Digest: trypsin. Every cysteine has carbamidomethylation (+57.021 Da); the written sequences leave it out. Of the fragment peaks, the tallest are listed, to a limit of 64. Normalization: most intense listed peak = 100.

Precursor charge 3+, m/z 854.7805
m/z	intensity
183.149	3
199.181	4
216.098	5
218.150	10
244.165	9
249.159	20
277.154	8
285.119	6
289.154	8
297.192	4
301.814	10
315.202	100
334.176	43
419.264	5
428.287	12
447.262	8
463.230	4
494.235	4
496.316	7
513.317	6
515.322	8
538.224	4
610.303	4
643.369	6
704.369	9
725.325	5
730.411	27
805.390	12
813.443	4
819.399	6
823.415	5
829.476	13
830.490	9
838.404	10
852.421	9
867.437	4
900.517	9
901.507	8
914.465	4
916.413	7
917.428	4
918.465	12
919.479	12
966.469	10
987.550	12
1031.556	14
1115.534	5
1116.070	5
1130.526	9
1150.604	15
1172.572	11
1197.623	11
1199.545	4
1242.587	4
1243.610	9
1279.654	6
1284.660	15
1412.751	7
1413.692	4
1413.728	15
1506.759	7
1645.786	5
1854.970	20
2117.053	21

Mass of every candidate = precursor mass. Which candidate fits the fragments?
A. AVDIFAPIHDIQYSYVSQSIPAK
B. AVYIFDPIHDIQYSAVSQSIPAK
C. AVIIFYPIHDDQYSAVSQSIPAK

The peptide is AVYIFDPIHDIQYSAVSQSIPAK (B).

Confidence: confident
Annotated peaks: 216.10 is int. SQ | 218.15 is y2 | 249.16 is y5-H2O 2+ | 277.15 is int. YI | 297.19 is y3-H2O | 315.20 is y3 | 334.18 is b3 | 419.26 is a4 | 428.29 is y4 | 447.26 is b4 | 463.23 is int. DPIH | 494.24 is int. HDIQ | 515.32 is y5 | 643.37 is y6 | 704.37 is int. PIHDIQ | 730.41 is y7 | 829.48 is y8 | 867.44 is b15 2+ | 900.52 is y9 | 919.48 is b8 | 987.55 is y10 | 1116.07 is b20-NH3 2+ | 1150.60 is y11 | 1284.66 is b11 | 1506.76 is y14 | 1645.79 is b14-NH3 | 2117.05 is b19-H2O